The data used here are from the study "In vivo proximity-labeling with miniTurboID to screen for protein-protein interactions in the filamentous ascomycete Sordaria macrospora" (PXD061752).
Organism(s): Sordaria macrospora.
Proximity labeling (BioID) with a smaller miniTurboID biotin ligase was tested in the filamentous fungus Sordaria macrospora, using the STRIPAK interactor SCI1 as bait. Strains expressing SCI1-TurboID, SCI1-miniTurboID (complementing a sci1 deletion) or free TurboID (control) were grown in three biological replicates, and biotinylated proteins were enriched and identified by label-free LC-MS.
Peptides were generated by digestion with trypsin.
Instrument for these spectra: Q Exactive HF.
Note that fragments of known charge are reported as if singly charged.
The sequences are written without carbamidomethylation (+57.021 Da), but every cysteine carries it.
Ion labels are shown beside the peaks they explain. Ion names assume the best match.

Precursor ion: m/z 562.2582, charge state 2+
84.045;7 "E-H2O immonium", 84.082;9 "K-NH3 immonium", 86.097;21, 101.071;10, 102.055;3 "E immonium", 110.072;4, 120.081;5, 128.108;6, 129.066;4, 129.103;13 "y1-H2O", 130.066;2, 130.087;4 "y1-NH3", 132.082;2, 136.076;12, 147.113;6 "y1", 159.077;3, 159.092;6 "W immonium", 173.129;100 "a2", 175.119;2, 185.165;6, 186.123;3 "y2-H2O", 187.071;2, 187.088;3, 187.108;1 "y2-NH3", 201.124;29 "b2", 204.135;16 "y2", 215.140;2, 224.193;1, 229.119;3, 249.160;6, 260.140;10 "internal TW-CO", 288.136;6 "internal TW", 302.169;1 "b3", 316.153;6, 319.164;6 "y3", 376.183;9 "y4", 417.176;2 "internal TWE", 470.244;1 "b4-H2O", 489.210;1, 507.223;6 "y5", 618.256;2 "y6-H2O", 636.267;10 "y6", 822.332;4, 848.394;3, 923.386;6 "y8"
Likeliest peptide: TVTWEMGN(+0.98)GK (prob. 99%)
Mods: deamidation on N8
Calculated mass: 1122.5016 Da
Share of listed intensity explained: 70%
Backbone bonds with an ion: 8 of 9
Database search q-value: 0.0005
From protein: T-complex protein 1 subunit gamma (SMACR_02519, A0A8S8ZL63)
Protein's organism: Sordaria macrospora
Observed mass: 1122.502 Da